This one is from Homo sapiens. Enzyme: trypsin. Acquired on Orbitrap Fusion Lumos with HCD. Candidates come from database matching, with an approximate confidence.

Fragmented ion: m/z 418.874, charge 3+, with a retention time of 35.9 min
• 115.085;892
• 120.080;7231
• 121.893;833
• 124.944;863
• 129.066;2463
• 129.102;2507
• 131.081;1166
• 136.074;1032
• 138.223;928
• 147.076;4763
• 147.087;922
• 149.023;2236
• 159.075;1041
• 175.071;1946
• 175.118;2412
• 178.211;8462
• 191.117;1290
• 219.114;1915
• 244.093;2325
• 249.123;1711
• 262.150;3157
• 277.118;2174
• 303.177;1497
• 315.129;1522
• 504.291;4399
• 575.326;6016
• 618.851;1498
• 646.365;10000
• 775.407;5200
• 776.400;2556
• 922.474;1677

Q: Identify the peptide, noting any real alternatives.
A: SSSAFEAAK(gg)SR (prob. 99%)

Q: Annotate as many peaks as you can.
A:
646.365	y5
120.080	Imm-F
575.326	y4
775.407	y6
147.076	a2
504.291	y3
262.150	y2
175.118	y1
244.093	b3-H2O
277.118	int FE
175.071	b2
219.114	int AF
249.123	int FE-CO
922.474	y7
315.129	b4-H2O
191.117	int AF-CO
131.081	int SA-CO
159.075	int SA

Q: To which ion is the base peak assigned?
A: The ion y5 accounts for m/z 646.365: the last 5 residues (AAKSR), charge 1+.

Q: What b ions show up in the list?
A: b2.

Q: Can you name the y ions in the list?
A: y1, y2, y3, y4, y5, y6 and y7.

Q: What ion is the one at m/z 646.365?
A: m/z 646.365, ion y5, the last 5 residues (AAKSR), charge 1+.